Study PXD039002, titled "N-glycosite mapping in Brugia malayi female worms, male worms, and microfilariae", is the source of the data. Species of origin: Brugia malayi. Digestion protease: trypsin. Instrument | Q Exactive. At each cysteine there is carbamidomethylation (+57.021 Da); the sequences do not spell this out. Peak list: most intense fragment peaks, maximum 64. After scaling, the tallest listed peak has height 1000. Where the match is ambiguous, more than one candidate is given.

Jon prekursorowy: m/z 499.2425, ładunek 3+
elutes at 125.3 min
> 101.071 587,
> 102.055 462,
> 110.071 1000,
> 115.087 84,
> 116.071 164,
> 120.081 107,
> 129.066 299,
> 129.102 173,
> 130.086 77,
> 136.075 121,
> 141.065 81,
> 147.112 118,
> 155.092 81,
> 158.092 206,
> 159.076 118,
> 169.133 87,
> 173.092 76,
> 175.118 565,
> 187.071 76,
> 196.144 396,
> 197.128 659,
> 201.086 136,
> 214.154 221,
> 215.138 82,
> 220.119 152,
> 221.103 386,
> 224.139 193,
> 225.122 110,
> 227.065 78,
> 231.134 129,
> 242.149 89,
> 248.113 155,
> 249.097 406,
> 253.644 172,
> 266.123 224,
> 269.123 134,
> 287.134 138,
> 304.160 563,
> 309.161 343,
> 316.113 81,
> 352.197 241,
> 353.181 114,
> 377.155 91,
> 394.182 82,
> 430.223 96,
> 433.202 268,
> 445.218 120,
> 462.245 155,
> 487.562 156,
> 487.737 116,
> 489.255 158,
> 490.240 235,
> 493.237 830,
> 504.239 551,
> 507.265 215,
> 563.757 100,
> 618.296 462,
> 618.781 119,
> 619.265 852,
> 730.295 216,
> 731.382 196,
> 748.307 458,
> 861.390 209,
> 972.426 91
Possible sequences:
1) QIQHQLEDAEER - firm, 99%
Molecular formula: C61H98N20O24
Monoisotopic mass: 1494.7063 Da
Error: -0.4 ppm
Residues the ladder does not order: Q1-I2
Annotated peaks: 101.071 is a1 | 102.055 is E immonium | 110.071 is H immonium | 158.092 is y1-NH3 | 159.076 is int. DA-CO | 173.092 is int. AE-CO | 175.118 is y1 | 187.071 is int. DA | 201.086 is int. AE | 214.154 is a2 | 224.139 is b2-H2O | 225.122 is b2-NH3 | 242.149 is b2 | 266.123 is int. QH | 287.134 is y2-NH3 | 304.160 is y2 | 309.161 is b5-H2O 2+ | 316.113 is int. EDA | 352.197 is b3-H2O | 353.181 is b3-NH3 | 394.182 is int. QHQ | 430.223 is b7-H2O 2+ | 433.202 is y3 | 487.737 is b8-H2O 2+ | 489.255 is b4-H2O | 490.240 is b4-NH3 | 493.237 is precursor-H2O 3+ | 504.239 is y4 | 507.265 is b4 | 563.757 is y9 2+ | 618.296 is b5-NH3 | 618.781 is y10-H2O 2+ | 619.265 is y5 | 730.295 is y6-H2O | 731.382 is b6-NH3 | 748.307 is y6 | 861.390 is y7 | 972.426 is y8-NH3